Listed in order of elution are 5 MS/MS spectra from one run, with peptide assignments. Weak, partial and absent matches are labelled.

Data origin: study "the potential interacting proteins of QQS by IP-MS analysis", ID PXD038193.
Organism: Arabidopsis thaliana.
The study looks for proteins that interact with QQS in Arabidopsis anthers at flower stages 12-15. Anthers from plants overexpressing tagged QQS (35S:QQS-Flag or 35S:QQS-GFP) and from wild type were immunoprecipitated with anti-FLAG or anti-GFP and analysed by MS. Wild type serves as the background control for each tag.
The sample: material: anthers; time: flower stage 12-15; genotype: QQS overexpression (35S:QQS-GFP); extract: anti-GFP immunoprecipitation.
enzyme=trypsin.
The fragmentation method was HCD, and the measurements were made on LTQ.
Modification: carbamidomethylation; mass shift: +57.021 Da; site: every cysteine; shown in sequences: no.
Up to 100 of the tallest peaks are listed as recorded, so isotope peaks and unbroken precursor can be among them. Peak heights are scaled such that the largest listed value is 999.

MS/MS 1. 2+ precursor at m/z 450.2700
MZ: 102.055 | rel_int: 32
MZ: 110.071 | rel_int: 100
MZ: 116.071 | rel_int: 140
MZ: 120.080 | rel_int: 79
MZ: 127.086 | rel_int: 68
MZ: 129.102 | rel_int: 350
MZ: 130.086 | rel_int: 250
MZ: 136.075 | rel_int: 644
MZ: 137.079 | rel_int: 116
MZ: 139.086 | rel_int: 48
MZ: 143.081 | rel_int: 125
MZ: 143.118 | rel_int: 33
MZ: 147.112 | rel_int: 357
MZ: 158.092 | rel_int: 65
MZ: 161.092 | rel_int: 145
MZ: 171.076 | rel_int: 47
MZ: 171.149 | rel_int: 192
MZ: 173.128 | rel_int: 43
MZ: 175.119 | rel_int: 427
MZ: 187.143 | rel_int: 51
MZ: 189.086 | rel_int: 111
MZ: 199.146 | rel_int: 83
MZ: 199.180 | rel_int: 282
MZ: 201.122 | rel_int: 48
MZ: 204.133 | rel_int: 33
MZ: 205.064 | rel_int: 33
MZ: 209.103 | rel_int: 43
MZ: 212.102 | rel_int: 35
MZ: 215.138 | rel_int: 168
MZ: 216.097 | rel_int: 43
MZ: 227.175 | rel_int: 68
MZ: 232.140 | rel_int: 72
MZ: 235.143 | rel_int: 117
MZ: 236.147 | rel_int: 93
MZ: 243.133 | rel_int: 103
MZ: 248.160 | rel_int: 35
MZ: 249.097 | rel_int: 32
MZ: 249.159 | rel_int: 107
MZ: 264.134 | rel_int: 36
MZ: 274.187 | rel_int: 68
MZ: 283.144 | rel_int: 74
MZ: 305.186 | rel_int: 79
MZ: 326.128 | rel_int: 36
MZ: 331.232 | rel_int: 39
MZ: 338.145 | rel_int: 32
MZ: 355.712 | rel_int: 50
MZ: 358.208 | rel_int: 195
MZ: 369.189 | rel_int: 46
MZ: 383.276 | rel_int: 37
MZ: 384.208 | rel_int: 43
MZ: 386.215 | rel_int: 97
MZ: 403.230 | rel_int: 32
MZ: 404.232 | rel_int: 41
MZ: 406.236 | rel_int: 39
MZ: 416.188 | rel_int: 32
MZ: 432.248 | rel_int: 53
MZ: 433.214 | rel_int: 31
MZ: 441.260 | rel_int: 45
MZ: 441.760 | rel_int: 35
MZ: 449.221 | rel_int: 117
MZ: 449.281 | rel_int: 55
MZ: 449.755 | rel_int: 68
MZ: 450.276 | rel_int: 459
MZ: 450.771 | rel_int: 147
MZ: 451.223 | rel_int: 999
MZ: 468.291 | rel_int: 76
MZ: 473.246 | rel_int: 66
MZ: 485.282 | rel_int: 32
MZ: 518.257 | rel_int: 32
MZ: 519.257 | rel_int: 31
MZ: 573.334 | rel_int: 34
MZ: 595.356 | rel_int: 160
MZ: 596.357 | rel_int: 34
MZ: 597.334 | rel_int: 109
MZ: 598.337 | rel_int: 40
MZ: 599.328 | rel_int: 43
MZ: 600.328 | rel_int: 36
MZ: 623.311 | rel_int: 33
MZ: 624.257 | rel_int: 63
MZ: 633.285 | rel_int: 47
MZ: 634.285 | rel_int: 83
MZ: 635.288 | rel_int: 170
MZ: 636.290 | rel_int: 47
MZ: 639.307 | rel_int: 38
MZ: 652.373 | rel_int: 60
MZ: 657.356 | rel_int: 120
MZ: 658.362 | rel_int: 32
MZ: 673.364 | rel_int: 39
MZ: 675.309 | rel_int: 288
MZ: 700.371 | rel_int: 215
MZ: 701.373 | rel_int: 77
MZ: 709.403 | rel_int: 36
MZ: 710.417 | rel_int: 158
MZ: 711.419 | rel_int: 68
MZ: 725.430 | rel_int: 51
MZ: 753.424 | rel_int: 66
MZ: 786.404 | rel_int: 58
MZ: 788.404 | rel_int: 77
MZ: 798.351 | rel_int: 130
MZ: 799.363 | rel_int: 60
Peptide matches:
  LIRPDGTK, probability 0.95
Assignments:
  129.102 y1-H2O
  130.086 y1-NH3
  147.112 y1
  199.180 a2
  227.175 b2
  248.160 y2
  383.276 b3
  441.260 p-H2O++
  441.760 p-H2O++ isotope
  595.356 b5
  596.357 b5 isotope
  652.373 b6
  673.364 y6
  725.430 a7
  753.424 b7

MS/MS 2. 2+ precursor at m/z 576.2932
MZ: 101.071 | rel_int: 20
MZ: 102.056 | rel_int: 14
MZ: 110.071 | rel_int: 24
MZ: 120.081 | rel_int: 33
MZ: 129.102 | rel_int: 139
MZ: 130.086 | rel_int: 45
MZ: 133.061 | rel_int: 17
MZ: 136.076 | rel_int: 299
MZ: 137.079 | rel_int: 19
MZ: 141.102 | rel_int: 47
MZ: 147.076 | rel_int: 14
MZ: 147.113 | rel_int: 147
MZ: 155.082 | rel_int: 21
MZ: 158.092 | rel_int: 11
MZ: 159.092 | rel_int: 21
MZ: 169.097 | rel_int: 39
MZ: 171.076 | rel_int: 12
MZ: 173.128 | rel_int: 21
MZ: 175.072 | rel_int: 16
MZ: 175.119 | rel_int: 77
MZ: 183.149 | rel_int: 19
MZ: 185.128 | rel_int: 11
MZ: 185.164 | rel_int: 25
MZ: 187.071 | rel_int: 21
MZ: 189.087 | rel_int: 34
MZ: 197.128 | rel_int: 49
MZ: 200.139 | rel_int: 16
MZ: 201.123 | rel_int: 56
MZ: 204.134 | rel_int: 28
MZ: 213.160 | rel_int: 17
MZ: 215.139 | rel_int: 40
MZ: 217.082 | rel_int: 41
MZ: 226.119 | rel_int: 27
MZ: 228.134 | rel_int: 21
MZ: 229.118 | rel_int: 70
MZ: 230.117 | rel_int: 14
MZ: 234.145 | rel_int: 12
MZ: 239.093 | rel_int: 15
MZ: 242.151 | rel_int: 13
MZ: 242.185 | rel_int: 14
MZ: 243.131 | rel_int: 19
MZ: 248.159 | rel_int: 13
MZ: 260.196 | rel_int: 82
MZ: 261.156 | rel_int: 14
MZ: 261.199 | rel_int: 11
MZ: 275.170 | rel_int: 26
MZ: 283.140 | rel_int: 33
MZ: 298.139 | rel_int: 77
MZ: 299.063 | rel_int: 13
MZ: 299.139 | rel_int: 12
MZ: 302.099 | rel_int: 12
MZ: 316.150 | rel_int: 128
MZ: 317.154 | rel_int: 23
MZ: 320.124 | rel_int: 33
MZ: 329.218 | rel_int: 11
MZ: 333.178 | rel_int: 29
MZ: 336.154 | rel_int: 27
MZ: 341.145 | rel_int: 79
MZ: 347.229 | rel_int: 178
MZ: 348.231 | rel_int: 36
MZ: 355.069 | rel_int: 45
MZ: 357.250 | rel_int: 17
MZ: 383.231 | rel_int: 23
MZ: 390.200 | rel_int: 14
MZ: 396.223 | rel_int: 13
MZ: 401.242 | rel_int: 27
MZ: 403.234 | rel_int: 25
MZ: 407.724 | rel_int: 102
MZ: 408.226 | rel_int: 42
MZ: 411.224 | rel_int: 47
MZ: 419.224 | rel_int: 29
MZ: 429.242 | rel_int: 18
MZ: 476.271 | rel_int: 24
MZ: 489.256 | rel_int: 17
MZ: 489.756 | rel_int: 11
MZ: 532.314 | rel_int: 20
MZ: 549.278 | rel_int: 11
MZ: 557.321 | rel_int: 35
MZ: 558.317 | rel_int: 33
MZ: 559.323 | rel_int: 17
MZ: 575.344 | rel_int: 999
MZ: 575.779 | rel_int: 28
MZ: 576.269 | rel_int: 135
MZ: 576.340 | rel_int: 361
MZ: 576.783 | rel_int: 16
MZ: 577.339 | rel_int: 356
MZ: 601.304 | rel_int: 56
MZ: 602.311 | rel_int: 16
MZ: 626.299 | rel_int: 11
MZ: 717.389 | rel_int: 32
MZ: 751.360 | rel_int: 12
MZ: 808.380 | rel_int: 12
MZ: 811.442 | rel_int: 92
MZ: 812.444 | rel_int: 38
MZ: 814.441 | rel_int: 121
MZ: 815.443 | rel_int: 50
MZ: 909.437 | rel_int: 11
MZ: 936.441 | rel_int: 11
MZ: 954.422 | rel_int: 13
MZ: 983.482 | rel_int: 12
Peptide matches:
  PAGDPIPTNNR, probability 0.70
Assignments:
  141.102 a2
  158.092 y1-NH3
  169.097 b2
  175.119 y1
  226.119 b3
  341.145 b4
  601.304 y5
  602.311 y5 isotope
  811.442 y7
  812.444 y7 isotope
  909.437 y8-NH3
  983.482 y9

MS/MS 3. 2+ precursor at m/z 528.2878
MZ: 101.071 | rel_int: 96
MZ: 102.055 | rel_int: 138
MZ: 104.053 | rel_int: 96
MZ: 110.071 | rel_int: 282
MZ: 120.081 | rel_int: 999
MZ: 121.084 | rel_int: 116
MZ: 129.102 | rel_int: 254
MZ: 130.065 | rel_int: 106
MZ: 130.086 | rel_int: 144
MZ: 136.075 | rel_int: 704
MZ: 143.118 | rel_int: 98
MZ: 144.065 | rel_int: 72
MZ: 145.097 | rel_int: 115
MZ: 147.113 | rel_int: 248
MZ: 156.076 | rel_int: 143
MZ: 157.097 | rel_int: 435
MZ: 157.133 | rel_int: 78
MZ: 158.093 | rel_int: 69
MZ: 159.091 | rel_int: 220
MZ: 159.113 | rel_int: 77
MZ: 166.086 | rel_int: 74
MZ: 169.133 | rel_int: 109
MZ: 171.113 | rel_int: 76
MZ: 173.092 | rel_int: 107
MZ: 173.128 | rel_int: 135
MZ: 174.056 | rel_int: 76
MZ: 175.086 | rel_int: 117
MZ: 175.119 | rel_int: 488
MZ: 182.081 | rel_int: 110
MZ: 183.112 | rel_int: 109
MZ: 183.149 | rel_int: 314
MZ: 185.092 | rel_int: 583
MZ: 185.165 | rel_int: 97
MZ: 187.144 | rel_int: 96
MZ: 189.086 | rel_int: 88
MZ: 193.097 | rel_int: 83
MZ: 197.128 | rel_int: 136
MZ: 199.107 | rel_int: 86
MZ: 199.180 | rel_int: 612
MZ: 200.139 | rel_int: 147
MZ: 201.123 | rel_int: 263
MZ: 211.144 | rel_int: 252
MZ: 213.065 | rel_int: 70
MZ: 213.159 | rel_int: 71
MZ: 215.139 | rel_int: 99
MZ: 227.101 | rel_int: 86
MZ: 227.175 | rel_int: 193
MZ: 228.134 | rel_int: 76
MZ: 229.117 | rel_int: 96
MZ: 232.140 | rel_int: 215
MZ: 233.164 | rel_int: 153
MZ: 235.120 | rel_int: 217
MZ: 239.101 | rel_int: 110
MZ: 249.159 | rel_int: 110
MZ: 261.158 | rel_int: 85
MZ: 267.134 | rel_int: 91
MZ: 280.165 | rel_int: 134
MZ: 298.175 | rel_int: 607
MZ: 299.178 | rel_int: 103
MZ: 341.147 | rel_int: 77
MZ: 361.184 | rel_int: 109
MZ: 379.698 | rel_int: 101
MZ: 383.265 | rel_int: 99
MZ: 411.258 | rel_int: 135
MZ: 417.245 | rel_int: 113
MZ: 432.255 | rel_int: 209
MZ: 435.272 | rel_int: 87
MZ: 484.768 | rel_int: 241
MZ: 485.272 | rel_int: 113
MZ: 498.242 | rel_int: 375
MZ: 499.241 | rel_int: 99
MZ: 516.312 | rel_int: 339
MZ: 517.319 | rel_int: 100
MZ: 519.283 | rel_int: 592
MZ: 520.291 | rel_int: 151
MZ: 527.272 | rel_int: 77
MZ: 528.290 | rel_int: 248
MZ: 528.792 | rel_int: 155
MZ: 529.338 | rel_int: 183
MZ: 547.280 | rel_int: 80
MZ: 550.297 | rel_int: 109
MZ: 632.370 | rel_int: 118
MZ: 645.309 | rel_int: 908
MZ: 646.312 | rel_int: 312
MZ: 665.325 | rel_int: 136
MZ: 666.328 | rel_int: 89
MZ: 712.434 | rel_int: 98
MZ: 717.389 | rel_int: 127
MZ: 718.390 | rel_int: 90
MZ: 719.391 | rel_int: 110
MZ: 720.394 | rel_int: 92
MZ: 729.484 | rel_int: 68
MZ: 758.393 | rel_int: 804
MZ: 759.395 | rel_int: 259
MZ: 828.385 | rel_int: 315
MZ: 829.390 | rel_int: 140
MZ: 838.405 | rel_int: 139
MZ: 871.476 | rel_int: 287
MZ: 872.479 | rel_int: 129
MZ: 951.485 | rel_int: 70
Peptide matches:
  SPIIFHEGR, probability 0.99
Assignments:
  102.055 imm(E)
  110.071 imm(H)
  120.081 imm(F)
  121.084 imm(F) isotope
  157.097 a2
  158.093 y1-NH3
  175.119 y1
  183.149 int PI-CO
  185.092 b2
  199.180 int II-CO
  211.144 int PI
  227.175 int II
  232.140 y2
  233.164 int IF-CO
  261.158 int IF
  280.165 b3-H2O
  298.175 b3
  299.178 b3 isotope
  361.184 y3
  379.698 y6++
  383.265 a4
  411.258 b4
  484.768 y8++
  485.272 y8++ isotope
  498.242 y4
  499.241 y4 isotope
  519.283 p-H2O++
  645.309 y5
  646.312 y5 isotope
  758.393 y6
  759.395 y6 isotope
  871.476 y7
  872.479 y7 isotope

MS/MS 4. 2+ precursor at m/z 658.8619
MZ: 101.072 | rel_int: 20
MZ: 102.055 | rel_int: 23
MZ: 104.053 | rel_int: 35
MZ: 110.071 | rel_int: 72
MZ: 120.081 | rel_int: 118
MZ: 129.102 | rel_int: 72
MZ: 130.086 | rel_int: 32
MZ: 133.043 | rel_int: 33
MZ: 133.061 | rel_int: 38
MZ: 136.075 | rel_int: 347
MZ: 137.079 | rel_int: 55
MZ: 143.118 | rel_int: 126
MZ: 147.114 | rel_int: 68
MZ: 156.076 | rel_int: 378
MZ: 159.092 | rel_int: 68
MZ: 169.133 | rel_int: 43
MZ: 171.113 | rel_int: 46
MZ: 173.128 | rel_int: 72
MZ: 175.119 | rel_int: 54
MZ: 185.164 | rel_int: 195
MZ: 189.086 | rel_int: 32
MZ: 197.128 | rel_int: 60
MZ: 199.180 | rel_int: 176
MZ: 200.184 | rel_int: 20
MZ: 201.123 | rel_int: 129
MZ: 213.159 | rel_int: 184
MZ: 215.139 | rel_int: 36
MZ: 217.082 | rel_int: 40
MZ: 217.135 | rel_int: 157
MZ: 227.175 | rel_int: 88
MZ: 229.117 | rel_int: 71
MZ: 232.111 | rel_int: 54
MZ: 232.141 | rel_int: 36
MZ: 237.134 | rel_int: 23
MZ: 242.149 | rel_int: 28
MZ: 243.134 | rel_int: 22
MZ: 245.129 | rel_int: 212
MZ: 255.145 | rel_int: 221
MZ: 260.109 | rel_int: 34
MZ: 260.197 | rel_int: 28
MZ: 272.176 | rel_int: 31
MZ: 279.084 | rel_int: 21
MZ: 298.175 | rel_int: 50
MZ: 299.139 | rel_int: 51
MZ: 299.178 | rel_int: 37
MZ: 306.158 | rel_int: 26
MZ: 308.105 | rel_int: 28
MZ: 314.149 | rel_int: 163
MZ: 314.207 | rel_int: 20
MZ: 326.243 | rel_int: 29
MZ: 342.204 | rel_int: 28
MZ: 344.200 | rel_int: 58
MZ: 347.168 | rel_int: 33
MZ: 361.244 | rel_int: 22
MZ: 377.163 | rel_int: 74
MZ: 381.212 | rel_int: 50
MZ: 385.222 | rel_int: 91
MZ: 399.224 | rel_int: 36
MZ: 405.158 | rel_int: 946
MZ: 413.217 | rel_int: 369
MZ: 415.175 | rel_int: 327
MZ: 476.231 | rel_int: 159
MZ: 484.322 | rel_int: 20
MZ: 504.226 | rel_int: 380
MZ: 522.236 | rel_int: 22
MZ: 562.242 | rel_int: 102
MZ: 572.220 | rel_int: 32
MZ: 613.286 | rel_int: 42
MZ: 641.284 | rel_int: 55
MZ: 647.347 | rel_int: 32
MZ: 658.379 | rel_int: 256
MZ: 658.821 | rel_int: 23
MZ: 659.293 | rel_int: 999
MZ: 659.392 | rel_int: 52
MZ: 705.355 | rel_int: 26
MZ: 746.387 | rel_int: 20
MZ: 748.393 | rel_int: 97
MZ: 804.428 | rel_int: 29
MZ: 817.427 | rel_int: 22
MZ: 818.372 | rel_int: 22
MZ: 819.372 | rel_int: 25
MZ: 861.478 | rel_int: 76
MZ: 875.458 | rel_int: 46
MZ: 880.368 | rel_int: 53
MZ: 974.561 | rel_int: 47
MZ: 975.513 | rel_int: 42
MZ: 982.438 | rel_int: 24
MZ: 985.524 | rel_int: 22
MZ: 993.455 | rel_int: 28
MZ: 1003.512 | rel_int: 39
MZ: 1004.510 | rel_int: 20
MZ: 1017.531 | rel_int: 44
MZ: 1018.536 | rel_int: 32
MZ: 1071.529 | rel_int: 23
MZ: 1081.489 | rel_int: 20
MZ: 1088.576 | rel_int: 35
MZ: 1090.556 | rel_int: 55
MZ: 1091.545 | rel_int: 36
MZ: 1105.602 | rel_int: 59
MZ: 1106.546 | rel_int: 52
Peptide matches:
  SLLQAVNEISSR, probability 0.35
Assignments:
  101.072 imm(Q)
  102.055 imm(E)
  173.128 a2
  175.119 y1
  201.123 b2
  314.207 b3
  705.355 y6
  875.458 y8
  1003.512 y9
  1004.510 y9 isotope

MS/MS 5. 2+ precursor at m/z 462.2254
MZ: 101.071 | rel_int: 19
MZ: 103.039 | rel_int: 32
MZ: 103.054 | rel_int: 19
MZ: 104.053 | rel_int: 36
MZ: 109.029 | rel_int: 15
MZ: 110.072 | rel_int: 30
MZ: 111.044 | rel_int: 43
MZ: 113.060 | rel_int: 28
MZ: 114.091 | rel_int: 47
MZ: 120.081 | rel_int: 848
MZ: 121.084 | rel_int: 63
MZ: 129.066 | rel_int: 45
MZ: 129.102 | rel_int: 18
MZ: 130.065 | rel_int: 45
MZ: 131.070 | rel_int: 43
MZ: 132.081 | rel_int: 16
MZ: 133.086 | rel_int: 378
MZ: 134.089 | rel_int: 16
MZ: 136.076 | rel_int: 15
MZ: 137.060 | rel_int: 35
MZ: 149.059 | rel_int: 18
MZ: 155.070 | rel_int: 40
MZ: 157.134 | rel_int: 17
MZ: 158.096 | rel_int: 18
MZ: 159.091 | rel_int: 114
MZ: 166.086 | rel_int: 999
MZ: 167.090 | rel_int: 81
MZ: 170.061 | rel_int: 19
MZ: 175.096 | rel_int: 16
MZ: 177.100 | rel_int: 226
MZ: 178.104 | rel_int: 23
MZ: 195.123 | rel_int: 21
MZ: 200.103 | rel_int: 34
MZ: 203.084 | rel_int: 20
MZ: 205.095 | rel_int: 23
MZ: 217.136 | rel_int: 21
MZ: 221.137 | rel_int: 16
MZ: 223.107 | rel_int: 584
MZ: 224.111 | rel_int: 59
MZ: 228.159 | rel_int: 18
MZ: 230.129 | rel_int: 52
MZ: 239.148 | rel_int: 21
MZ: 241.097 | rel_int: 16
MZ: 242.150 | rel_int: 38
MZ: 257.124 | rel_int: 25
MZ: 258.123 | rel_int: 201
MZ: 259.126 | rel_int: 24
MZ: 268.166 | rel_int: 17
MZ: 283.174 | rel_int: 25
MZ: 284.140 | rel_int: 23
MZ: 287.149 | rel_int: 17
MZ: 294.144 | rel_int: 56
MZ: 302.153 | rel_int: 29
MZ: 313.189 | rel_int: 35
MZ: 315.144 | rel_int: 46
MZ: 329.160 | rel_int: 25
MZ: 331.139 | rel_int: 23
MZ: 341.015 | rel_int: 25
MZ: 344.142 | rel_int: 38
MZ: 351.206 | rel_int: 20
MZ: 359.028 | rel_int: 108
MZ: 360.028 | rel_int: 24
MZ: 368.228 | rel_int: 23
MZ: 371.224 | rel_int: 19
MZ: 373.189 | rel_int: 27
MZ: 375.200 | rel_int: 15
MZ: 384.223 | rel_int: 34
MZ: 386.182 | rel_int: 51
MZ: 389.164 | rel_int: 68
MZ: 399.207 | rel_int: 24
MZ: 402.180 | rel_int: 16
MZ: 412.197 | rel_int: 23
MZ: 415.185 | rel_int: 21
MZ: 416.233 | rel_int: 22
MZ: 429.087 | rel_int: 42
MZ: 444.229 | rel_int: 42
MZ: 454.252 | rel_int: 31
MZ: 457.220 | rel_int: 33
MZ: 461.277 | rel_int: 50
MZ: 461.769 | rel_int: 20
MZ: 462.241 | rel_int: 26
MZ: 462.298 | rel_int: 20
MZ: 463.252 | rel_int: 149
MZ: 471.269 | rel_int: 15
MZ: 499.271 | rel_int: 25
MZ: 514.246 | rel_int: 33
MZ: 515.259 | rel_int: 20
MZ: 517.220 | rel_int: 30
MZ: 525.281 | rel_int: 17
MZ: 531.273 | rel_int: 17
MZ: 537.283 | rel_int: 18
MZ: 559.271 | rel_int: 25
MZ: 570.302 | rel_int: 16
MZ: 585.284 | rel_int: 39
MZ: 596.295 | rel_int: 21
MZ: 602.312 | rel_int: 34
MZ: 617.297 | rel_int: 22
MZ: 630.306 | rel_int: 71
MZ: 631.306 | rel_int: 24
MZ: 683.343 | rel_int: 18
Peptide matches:
  WAMLGAAGF, probability 0.99
Assignments:
  101.071 int GA-CO
  104.053 imm(M)
  120.081 imm(F)
  121.084 imm(F) isotope
  129.066 int GA
  159.091 imm(W)
  166.086 y1
  167.090 y1 isotope
  200.103 int GAA
  203.084 int AM
  205.095 y2-H2O
  223.107 y2
  224.111 y2 isotope
  230.129 a2
  242.150 int LGA
  257.124 int GAAG
  258.123 b2
  259.126 b2 isotope
  294.144 y3
  302.153 int MLG
  313.189 int LGAA
  373.189 int AMLG
  389.164 b3
  531.273 a5
  559.271 b5
  602.312 a6
  630.306 b6
  631.306 b6 isotope